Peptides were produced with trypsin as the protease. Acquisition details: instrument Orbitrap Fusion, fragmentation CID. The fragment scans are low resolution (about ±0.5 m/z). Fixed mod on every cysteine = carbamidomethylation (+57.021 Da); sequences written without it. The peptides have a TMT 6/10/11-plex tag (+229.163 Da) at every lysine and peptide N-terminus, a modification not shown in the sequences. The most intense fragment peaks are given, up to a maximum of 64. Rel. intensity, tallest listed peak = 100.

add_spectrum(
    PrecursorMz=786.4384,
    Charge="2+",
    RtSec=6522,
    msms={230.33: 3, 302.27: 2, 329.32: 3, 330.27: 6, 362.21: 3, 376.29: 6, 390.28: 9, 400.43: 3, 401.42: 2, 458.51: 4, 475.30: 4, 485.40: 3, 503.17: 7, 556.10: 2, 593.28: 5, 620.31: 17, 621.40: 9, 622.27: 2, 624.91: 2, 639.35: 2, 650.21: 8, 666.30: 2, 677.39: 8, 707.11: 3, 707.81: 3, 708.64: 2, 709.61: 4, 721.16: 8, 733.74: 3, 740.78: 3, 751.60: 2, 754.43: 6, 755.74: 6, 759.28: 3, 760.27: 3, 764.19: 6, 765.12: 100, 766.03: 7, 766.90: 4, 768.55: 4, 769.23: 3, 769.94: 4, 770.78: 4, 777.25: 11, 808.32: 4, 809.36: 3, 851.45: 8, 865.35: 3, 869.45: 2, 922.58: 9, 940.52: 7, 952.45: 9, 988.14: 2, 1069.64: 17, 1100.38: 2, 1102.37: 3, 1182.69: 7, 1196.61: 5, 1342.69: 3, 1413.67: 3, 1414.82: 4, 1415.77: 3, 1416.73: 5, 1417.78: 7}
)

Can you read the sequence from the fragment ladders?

The 2+ precursor ion, m/z 786.4384, has neutral mass 1570.862 Da.

y ions read from the C-terminal end; the starting point is water plus a proton (19.018):
y1 376.29: +357.27 = K(+229.16)
y3 620.31: +244.02 = a gap that could be D + E, or F + P, or L/I + M, or M(+15.99) + P
y? 851.45: +231.14 = a gap that could be A + C(+57.02)
y? 922.58: +71.13 = A
y? 1069.64: +147.06 = F
y? 1182.69: +113.05 = L/I
Interval from the last y ion to the full peptide (MH+): 389.18 = C(+57.02) with the terminal +229.16

The b ladder begins at 1.007 (a proton) and is read from the N-terminus:
b1 390.28: +389.27 = C(+57.02) with the terminal +229.16
b2 503.17: +112.89 = L/I
b3 650.21: +147.04 = F
b5 808.32: +158.11 = a gap that could be A + S, or G + T
b6 865.35: +57.03 = G
b7 952.45: +87.10 = S
b9 1196.61: +244.16 = a gap that could be D + E, or F + P, or L/I + M, or M(+15.99) + P
Final b -> MH+ less water: 357.25 = K(+229.16)

Across the two ladders, b 808.32 to the complement of y 851.45: 86.89 = S

From these steps alone: CLFASGS[244.16 Da]K. Leu and Ile weigh the same, so both are written L.

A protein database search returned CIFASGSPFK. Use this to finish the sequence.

PF weighs 244.121, for the gap of 244.16.
The peptide's calculated mass is 1570.858 Da.

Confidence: 99%
Assignments: 362.21 [a1]; 376.29 [y1]; 390.28 [b1]; 475.30 [a2]; 503.17 [b2]; 620.31 [y3]; 621.40 [y3 M+1]; 650.21 [b3]; 777.25 [precursor-H2O 2+]; 808.32 [b5]; 851.45 [y6]; 865.35 [b6]; 922.58 [y7]; 952.45 [b7]; 1069.64 [y8]; 1182.69 [y9]; 1196.61 [b9]